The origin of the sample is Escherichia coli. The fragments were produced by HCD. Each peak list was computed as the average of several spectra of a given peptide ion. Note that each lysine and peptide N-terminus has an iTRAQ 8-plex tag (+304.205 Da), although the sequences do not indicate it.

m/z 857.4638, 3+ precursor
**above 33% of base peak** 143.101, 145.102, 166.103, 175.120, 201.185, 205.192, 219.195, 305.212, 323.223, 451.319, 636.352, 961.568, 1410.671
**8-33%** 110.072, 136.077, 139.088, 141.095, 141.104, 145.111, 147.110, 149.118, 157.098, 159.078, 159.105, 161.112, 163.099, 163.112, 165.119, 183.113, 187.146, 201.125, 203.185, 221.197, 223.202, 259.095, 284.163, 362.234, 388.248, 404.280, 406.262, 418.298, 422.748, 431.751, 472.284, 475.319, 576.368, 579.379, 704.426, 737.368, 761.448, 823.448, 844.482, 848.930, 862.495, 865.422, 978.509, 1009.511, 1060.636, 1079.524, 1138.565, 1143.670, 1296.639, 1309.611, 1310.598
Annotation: tag ion = 305.212; b1 = 362.234; y1 = 451.319; b2 = 475.319; b3 = 576.368; y2 = 579.379; b4 = 704.426; b5 = 761.448; y4 = 823.448; b6-H2O = 844.482; b6 = 862.495; b7 = 961.568; y6 = 1009.511; b8 = 1060.636; y7 = 1138.565; b9-H2O = 1143.670; y9 = 1296.639
Peptide call: GLTQGTVVTISAEGEDEQK [99%]
Molecular formula: C95[13C]14H184N28[15N]2O40; Calculated monoisotopic mass: 2569.3696 Da; Bonds covered: 14 of 18; Source protein: Phosphocarrier protein HPr (ptsH, P0AA04); Residues: 54-72; Species: Escherichia coli